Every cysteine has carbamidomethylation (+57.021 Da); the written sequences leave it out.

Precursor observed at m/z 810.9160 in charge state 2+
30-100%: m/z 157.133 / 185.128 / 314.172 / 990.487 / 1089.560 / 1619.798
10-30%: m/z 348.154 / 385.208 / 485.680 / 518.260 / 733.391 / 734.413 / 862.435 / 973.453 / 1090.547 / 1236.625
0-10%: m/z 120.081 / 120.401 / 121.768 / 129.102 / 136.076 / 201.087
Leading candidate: AIEAFVQESNSNIAK (confidence 99%)
Molecular formula: C70H113N19O25 | Error: +1.2 ppm | Share of listed intensity explained: 69% | Bond coverage: 7 of 14 | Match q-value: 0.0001 | Neutral mass: 1619.817 Da | Order taken from the database: A1-I2, S9-K15
Matched peaks: imm. F = 120.081; y1-18 = 129.102; a2 = 157.133; b2 = 185.128; internal-EA = 201.087; b3 = 314.172; internal-EAF = 348.154; b4 = 385.208; y7 = 733.391; y8 = 862.435; y9-17 = 973.453; y9 = 990.487; y10 = 1089.560; y11 = 1236.625

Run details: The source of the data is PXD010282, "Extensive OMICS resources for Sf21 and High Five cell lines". Species listed for the study: Spodoptera frugiperda and Trichoplusia ni. Enzymatic digestion was performed using trypsin. Note that fragments of known charge are reported as if singly charged.